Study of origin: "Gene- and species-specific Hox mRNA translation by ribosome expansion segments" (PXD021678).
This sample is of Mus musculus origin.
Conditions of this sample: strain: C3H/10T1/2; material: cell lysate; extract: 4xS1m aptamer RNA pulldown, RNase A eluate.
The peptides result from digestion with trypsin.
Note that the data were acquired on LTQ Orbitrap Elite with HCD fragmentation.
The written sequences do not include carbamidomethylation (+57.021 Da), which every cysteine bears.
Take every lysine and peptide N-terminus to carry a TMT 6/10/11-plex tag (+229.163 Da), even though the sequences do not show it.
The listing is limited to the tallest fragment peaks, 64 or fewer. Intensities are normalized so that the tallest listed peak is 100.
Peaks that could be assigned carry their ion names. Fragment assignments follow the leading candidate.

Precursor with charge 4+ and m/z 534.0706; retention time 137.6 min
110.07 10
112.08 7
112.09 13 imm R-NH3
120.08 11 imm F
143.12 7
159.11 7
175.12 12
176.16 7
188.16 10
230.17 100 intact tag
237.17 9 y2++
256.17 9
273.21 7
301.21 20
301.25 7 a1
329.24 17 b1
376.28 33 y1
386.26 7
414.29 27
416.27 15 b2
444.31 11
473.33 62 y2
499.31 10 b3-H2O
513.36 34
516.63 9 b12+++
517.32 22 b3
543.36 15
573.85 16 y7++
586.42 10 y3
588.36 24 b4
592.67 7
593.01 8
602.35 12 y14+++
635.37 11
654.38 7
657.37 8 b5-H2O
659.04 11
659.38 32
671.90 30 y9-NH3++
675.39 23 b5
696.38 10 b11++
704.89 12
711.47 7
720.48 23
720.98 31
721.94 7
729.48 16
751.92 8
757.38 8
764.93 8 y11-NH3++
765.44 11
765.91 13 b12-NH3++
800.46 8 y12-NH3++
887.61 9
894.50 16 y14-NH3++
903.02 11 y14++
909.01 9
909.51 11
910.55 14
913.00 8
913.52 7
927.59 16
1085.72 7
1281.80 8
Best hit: VSTASVGRFQERLPK
Confidence: 99%
Also possible: nothing close
Elemental formula: C89[13C]8H163N25[15N]2O26; Calculated monoisotopic mass: 2132.2472 Da; Mass error: +2.9 ppm; Matched intensity: 51%; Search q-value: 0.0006; Protein's organism: Mus musculus; Measured neutral mass: 2132.253 Da; Order taken from the database: V6-R8, F9-E11